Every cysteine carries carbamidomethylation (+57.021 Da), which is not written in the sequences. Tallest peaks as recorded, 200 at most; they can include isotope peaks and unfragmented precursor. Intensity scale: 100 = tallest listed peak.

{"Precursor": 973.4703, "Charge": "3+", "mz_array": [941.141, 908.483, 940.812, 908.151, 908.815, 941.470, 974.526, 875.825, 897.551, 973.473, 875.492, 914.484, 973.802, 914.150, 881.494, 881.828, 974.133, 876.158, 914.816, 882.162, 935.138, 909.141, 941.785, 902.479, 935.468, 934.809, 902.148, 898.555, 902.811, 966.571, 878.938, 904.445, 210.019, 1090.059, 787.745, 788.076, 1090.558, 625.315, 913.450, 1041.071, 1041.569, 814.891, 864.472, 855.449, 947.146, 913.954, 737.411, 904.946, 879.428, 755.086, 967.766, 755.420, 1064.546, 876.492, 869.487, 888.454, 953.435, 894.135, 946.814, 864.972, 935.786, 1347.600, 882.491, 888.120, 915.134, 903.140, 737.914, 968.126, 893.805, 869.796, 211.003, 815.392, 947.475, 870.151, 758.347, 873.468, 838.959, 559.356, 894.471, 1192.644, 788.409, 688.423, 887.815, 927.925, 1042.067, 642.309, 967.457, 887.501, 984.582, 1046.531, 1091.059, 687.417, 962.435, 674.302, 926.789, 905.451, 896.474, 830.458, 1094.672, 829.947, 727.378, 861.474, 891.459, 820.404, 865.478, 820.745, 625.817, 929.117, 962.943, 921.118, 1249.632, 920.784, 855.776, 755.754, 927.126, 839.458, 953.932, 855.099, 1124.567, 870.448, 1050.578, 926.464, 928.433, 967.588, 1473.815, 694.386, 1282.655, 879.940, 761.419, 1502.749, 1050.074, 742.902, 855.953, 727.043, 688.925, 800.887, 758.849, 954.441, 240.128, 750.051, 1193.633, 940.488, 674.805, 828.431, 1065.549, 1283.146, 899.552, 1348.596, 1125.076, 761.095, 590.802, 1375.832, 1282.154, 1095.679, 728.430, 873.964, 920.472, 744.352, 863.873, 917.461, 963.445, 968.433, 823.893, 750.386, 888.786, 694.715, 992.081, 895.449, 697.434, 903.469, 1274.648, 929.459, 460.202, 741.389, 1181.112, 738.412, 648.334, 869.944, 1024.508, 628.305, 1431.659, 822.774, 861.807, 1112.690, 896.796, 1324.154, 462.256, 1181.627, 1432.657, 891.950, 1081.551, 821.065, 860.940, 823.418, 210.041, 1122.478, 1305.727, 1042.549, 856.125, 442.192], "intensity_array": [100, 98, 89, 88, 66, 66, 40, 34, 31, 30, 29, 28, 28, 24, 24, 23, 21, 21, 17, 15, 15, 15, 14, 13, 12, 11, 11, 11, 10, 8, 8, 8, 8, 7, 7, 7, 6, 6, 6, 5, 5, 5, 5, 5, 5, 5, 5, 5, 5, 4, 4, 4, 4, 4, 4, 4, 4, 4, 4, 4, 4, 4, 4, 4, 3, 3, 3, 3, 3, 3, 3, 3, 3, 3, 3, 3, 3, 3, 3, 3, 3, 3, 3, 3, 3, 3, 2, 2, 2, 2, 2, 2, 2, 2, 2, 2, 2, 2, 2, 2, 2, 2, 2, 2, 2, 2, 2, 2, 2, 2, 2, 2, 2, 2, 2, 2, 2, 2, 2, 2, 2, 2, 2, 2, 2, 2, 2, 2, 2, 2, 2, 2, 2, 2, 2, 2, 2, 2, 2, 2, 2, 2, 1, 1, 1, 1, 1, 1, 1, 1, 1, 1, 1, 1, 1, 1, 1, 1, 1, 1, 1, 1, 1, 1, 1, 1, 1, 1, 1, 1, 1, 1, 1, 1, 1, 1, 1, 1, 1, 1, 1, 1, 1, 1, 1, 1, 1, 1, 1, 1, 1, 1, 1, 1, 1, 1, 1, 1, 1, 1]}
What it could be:
#1 ASVSDLS[Phospho]PRERS[Phospho]PALKS[Phospho]PLQSVVVR (99%)
Mods: phosphorylation on S7, phosphorylation on S12 and phosphorylation on S17
Molecular formula: C115H203N36O46P3
Calculated monoisotopic mass: 2917.3865 Da
Matched intensity: 37%
Backbone bonds with an ion: 11 of 24
Precursor neutral mass: 2917.389 Da
Peak annotations: 442.192 -> b5-18 | 460.202 -> b5 | 559.356 -> y5 | 590.802 -> b11-98^2+ | 642.309 -> b7-98 | 674.302 -> b12-98^2+ | 674.805 -> b12-98^2+ 13C | 687.417 -> y6 | 688.423 -> y13-98^2+ | 688.925 -> y13-98^2+ 13C | 737.411 -> y13^2+ | 737.914 -> y13^2+ 13C | 738.412 -> y13^2+ 13C2 | 758.347 -> b14-98^2+ | 758.849 -> b14-98^2+ 13C | 814.891 -> b15-98^2+ | 815.392 -> b15-98^2+ 13C | 863.873 -> b15^2+ | 878.938 -> b16-98^2+ | 879.428 -> b16-98^2+ 13C | 879.940 -> b16-98^2+ 13C2 | 897.551 -> y8 | 898.555 -> y8 13C | 899.552 -> y8 13C2 | 920.784 -> y23^3+ | 921.118 -> y23^3+ 13C | 927.925 -> b16^2+ | 928.433 -> b16^2+ 13C | 940.812 -> prec-98^3+ | 941.141 -> prec-98^3+ 13C | 941.470 -> prec-98^3+ 13C2 | 962.435 -> b17-98^2+ | 962.943 -> b17-98^2+ 13C | 963.445 -> b17-98^2+ 13C2 | 966.571 -> y9-98 | 967.457 -> prec-18^3+ | 967.588 -> y9-98 13C | 973.473 -> prec^3+ | 973.802 -> prec^3+ 13C | 974.133 -> prec^3+ 13C2 | 1024.508 -> b10-98 | 1041.071 -> y18-98^2+ | 1041.569 -> y18-98^2+ 13C | 1042.067 -> y18-98^2+ 13C2 | 1046.531 -> y9-18 | 1064.546 -> y9 | 1065.549 -> y9 13C | 1081.551 -> y18-17^2+ | 1090.059 -> y18^2+ | 1090.558 -> y18^2+ 13C | 1091.059 -> y18^2+ 13C2 | 1094.672 -> y10-98 | 1095.679 -> y10-98 13C | 1122.478 -> b10 | 1124.567 -> y19-98^2+ | 1125.076 -> y19-98^2+ 13C | 1181.112 -> y20-98^2+ | 1181.627 -> y20-98^2+ 13C | 1192.644 -> y10 | 1193.633 -> y10 13C | 1305.727 -> y11 | 1347.600 -> b12-98 | 1348.596 -> b12-98 13C | 1375.832 -> y13-98 | 1473.815 -> y13

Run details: The analysed material came from Mus musculus. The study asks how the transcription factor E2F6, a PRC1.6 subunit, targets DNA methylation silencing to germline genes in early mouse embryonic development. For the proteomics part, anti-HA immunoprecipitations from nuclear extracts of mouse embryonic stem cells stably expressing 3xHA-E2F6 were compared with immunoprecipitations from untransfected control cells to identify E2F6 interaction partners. The sample: strain: E14TG2a embryonic stem cells; material: nuclear extract; genotype: 3xHA-E2F6 expressing; treatment: anti-HA immunoprecipitation. Acquisition was done on Q Exactive Plus.